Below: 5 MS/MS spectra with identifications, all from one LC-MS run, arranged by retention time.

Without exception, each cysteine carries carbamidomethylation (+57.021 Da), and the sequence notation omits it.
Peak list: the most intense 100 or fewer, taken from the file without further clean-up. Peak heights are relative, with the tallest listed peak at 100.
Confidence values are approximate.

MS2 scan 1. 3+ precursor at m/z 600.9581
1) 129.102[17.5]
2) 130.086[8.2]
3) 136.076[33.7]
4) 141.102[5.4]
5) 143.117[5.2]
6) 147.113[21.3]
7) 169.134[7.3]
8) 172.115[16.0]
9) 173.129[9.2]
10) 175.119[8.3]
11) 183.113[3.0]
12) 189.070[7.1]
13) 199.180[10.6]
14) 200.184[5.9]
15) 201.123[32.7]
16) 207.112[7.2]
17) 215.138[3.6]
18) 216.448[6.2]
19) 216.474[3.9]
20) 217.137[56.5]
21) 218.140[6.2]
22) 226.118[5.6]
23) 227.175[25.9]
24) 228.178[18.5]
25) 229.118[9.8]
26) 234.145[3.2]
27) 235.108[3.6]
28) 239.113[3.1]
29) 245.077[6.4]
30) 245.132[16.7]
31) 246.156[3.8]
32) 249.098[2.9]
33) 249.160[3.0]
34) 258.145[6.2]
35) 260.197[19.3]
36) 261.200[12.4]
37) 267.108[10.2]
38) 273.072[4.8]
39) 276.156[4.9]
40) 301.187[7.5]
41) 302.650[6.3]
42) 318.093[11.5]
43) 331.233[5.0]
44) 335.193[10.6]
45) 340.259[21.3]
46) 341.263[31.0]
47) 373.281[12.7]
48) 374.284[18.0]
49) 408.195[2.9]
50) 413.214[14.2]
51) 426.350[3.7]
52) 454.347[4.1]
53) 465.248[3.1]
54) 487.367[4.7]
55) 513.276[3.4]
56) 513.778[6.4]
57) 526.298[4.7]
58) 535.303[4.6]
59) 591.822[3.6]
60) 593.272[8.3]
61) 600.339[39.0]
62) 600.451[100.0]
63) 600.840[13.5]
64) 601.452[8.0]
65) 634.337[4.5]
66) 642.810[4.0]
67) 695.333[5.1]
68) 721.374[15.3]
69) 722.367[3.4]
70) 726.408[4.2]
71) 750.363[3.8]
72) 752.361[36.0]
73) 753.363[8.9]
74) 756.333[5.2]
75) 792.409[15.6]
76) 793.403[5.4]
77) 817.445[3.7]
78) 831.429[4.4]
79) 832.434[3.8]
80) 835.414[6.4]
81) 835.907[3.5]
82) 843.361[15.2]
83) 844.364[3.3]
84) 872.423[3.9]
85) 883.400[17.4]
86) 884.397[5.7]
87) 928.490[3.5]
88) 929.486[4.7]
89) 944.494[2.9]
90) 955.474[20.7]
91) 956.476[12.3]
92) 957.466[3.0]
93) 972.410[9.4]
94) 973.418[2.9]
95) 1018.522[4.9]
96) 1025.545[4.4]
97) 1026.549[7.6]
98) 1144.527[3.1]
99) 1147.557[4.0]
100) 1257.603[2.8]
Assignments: 147.11 y1+, 276.16 y2+, 413.21 y3+, 207.11 y3++, 526.30 y4+, 726.41 y6+, 1018.52 y8+, 1147.56 y9+, 642.81 y10++, 750.36 y12++, 835.41 y14++, 189.07 b2+, 129.10 y1-H2O+, 130.09 y1-NH3+, 258.15 y2-H2O+, 136.08 immonium Y
Assignment: MGITNHEEYSLIHEK
Reliability: 0.99
Calculated monoisotopic mass: 1799.8512 Da

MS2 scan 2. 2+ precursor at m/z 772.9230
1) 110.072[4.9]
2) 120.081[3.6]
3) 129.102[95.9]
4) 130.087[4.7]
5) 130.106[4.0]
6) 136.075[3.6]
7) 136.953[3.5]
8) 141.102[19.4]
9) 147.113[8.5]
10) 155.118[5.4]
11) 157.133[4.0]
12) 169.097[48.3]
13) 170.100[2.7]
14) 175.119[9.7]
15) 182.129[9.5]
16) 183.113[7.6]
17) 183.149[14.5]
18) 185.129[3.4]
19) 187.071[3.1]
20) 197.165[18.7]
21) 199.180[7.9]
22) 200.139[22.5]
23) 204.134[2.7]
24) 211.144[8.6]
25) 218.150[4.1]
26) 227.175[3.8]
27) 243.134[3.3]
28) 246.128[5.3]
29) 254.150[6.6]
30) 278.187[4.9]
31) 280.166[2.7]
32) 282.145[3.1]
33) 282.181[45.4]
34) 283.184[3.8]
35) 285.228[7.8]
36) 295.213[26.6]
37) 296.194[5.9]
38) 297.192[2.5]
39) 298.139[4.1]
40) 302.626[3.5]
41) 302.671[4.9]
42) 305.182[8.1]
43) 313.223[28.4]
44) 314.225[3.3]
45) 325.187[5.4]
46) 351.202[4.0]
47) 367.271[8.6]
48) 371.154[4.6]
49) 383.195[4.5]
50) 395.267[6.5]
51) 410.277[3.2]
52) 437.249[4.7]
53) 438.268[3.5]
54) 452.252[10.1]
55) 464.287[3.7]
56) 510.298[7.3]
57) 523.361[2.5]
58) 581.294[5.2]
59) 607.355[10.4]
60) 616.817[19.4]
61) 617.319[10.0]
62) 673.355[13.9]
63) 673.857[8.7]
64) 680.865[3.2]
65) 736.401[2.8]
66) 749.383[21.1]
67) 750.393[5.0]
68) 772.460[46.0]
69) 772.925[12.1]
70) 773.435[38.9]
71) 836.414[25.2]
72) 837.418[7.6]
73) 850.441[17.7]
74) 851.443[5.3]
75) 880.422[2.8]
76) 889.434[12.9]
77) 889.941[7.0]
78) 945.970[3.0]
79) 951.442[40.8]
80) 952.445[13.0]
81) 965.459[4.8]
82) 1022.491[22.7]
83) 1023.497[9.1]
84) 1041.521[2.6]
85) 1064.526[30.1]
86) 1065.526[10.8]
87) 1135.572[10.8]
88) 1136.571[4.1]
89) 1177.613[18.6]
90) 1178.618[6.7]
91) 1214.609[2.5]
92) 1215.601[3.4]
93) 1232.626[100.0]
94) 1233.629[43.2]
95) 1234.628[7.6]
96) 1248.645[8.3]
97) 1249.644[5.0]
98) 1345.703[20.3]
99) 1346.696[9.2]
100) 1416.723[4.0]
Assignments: 175.12 y1+, 437.25 y3+, 607.36 y5+, 736.40 y6+, 850.44 y7+, 965.46 y8+, 1022.49 y9+, 1135.57 y10+, 1232.63 y11+, 616.82 y11++, 1345.70 y12+, 673.36 y12++, 200.14 b2+, 313.22 b3+, 410.28 b4+, 523.36 b5+, 1214.61 y11-H2O+, 1215.60 y11-NH3+, 182.13 b2-H2O+, 183.11 b2-NH3+, 295.21 b3-H2O+, 296.19 b3-NH3+, 285.23 a3+, 772.93 parent++, 282.18 int. AIP, 383.20 int. PLGD, 395.27 int. AIPL, 136.08 immonium Y, 283.18 int. AIP M+1, 314.23 b3+ M+1, 617.32 y11++ M+1, 673.86 y12++ M+1, 851.44 y7+ M+1, 1023.50 y9+ M+1, 1136.57 y10+ M+1, 1233.63 y11+ M+1, 1234.63 y11+ M+2, 1346.70 y12+ M+1
Assignment: KAIPLGDNEGIYVR
Reliability: 0.99
Calculated monoisotopic mass: 1543.8358 Da

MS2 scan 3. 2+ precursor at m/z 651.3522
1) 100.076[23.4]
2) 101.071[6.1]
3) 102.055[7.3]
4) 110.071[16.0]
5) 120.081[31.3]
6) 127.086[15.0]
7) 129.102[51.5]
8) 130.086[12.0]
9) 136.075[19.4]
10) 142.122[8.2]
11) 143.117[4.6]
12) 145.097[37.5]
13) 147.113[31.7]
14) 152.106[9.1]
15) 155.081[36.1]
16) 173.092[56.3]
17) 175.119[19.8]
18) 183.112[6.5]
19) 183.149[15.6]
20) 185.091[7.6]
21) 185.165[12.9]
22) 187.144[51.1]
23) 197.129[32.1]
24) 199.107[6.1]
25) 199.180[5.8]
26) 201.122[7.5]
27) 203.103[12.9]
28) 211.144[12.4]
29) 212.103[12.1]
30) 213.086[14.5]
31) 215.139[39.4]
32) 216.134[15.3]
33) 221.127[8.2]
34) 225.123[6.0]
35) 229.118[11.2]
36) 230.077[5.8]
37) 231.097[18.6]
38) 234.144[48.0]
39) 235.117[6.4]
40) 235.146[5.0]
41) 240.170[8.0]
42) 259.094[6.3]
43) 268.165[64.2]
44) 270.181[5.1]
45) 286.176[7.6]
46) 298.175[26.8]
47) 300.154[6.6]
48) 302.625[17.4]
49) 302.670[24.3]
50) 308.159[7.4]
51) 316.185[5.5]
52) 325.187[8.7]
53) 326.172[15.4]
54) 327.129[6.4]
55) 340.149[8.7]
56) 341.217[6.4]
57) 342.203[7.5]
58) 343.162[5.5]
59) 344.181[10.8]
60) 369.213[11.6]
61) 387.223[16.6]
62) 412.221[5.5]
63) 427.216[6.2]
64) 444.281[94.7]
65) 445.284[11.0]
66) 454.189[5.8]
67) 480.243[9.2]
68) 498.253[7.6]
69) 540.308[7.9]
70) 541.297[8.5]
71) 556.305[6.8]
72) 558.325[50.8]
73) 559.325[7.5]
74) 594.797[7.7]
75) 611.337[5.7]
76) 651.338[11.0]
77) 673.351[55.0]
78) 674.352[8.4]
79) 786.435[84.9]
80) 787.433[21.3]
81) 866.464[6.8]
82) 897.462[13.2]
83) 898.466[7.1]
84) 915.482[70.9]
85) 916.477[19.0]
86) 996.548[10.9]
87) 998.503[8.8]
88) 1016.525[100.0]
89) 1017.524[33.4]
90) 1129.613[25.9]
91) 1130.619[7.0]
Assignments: 147.11 y1+, 234.14 y2+, 444.28 y4+, 558.33 y5+, 673.35 y6+, 786.44 y7+, 915.48 y8+, 1016.53 y9+, 1129.61 y10+, 173.09 b2+, 286.18 b3+, 387.22 b4+, 129.10 y1-H2O+, 130.09 y1-NH3+, 216.13 y2-H2O+, 540.31 y5-H2O+, 541.30 y5-NH3+, 897.46 y8-H2O+, 556.31 y10-H2O++, 155.08 b2-H2O+, 268.17 b3-H2O+, 369.21 b4-H2O+, 498.25 b5-H2O+, 611.34 b6-H2O+, 145.10 a2+, 183.11 int. LS-H2O, 183.15 int. PL-CO, 187.14 int. TL-CO, 197.13 int. TL-H2O, 201.12 int. LS, 203.10 int. TE-CO, 211.14 int. PL, 212.10 int. NP, 213.09 int. TE-H2O, 215.14 int. TL, 229.12 int. LD, 230.08 int. DN, 231.10 int. TE, 298.18 int. PLS, 316.19 int. TLT, 325.19 int. NPL, 326.17 int. LTE-H2O, 327.13 int. DNP, 343.16 int. LDN, 344.18 int. LTE, 412.22 int. NPLS, 102.06 immonium E, 235.15 y2+ M+1, 445.28 y4+ M+1, 559.33 y5+ M+1, 674.35 y6+ M+1, 787.43 y7+ M+1, 898.47 y8-H2O+ M+1, 916.48 y8+ M+1, 1017.52 y9+ M+1, 1130.62 y10+ M+1
Assignment: ATLTELDNPLSK
Reliability: 0.99
Calculated monoisotopic mass: 1300.6874 Da

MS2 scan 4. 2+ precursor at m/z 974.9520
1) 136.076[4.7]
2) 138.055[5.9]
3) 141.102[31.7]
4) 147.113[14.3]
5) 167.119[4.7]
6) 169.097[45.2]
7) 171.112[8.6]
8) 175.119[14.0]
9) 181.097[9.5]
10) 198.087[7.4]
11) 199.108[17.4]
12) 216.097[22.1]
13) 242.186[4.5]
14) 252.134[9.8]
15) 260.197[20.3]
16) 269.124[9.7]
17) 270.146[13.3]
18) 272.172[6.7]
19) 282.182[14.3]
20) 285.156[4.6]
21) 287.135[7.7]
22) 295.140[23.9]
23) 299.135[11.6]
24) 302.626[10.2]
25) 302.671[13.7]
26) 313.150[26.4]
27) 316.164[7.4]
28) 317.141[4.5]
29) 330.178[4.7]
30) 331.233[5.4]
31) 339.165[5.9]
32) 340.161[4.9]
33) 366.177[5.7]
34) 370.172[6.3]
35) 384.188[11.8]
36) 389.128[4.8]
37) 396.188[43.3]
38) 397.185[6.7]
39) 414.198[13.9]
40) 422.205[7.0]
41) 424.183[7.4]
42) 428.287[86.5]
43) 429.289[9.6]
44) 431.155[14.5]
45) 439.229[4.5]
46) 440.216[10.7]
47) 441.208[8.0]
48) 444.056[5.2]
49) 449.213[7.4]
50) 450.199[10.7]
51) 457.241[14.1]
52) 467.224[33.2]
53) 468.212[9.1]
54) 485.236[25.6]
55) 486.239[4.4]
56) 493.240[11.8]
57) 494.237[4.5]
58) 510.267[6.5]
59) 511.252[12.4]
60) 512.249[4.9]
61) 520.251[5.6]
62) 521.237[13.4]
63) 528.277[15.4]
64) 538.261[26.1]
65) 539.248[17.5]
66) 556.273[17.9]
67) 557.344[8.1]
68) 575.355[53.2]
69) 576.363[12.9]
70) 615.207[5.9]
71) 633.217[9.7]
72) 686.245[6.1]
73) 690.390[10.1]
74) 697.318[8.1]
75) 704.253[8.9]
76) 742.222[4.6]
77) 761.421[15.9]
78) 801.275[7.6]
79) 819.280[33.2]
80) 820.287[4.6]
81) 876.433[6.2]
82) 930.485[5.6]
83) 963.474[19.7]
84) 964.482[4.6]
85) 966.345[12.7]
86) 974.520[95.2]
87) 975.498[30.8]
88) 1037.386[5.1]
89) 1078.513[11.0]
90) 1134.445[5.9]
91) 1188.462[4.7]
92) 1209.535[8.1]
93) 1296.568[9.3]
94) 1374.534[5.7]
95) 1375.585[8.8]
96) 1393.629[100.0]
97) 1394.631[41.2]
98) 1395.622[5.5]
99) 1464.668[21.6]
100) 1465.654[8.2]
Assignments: 147.11 y1+, 260.20 y2+, 331.23 y3+, 428.29 y4+, 575.36 y5+, 690.39 y6+, 761.42 y7+, 963.47 y9+, 1078.51 y10+, 1209.54 y11+, 1296.57 y12+, 1393.63 y13+, 697.32 y13++, 1464.67 y14+, 169.10 b2+, 270.15 b3+, 384.19 b4+, 485.24 b5+, 556.27 b6+, 1374.53 b14+, 242.19 y2-H2O+, 252.13 b3-H2O+, 366.18 b4-H2O+, 467.22 b5-H2O+, 468.21 b5-NH3+, 538.26 b6-H2O+, 539.25 b6-NH3+, 141.10 a2+, 457.24 a5+, 528.28 a6+, 171.11 int. PT-CO, 181.10 int. PT-H2O, 198.09 int. TN-H2O, 199.11 int. PT, 216.10 int. TN, 269.12 int. NTA-H2O, 282.18 int. PAL, 287.14 int. NTA, 295.14 int. PTN-H2O, 313.15 int. PTN, 316.16 int. FPA, 389.13 int. DSDA, 414.20 int. PTNT, 633.22 int. PSMDSD, 429.29 y4+ M+1, 486.24 b5+ M+1, 576.36 y5+ M+1, 964.48 y9+ M+1, 1394.63 y13+ M+1, 1395.62 y13+ M+2
Assignment: APTNTAPSMDSDADFPALK
Reliability: 0.99
Calculated monoisotopic mass: 1947.8884 Da

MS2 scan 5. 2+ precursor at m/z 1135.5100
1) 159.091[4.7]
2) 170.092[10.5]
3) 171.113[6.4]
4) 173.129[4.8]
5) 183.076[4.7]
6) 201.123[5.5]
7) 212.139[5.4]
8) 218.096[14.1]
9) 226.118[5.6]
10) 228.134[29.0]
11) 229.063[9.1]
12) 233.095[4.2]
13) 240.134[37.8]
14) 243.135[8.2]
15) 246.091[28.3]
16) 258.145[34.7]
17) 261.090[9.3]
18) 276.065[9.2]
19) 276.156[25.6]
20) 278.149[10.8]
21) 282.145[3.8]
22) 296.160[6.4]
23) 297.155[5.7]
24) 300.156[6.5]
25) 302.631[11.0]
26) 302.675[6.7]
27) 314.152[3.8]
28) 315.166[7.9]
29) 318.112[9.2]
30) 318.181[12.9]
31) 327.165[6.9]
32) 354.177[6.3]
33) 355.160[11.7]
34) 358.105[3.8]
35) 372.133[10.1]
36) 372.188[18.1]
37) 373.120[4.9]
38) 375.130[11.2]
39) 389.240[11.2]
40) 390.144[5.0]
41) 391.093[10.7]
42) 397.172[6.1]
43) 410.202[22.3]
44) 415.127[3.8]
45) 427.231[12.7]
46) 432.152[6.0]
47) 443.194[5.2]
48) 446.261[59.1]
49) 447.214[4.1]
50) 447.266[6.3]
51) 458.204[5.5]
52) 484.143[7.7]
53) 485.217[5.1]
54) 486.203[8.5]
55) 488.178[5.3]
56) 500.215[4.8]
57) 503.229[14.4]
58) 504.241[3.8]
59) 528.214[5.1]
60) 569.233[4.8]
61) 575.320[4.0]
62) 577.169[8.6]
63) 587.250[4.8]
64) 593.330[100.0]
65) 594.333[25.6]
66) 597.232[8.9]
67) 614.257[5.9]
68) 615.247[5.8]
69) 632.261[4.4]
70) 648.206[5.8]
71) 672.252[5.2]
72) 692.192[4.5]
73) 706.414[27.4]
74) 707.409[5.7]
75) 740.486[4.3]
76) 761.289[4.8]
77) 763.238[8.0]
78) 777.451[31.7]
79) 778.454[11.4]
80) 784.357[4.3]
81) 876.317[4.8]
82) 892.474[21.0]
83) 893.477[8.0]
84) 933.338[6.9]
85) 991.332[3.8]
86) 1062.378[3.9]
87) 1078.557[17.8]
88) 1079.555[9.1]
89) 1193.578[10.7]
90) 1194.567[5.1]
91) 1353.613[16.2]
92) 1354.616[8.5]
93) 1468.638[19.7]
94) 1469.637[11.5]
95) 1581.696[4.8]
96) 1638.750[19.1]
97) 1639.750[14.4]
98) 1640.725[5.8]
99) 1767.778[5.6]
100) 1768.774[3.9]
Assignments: 276.16 y2+, 389.24 y3+, 446.26 y4+, 593.33 y5+, 706.41 y6+, 777.45 y7+, 892.47 y8+, 1078.56 y9+, 1193.58 y10+, 1353.61 y11+, 1468.64 y12+, 1638.75 y14+, 1767.78 y15+, 258.15 b3+, 372.19 b4+, 503.23 b5+, 632.26 b6+, 575.32 y5-H2O+, 240.13 b3-H2O+, 354.18 b4-H2O+, 355.16 b4-NH3+, 485.22 b5-H2O+, 486.20 b5-NH3+, 614.26 b6-H2O+, 615.25 b6-NH3+, 784.36 b8-H2O+, 171.11 int. GL, 173.13 int. SI-CO, 201.12 int. SI, 218.10 int. NM-CO, 228.13 int. IN, 233.10 int. ME-CO, 243.14 int. LE, 246.09 int. NM, 261.09 int. ME, 276.07 int. DC, 282.15 int. EGL-H2O, 297.16 int. SIN-H2O, 300.16 int. EGL, 315.17 int. SIN, 318.11 int. MEG, 318.18 int. IFG, 375.13 int. NME, 391.09 int. DCD, 432.15 int. NMEG, 488.18 int. DWDA, 577.17 int. DCDW, 159.09 immonium W, 447.27 y4+ M+1, 594.33 y5+ M+1, 778.45 y7+ M+1, 893.48 y8+ M+1, 1079.56 y9+ M+1, 1354.62 y11+ M+1, 1469.64 y12+ M+1, 1639.75 y14+ M+1, 1768.77 y15+ M+1
Assignment: GSINMEGLDCDWDAIFGLEK
Reliability: 0.99
Calculated monoisotopic mass: 2269.0031 Da

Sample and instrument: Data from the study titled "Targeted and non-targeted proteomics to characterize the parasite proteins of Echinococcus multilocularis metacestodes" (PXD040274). The sample is from Echinococcus multilocularis. Sample conditions: material: metacestode vesicle tissue; method: nanoLC C18, Q Exactive, data-dependent label-free. Digested with trypsin. Fragmentation mode: HCD.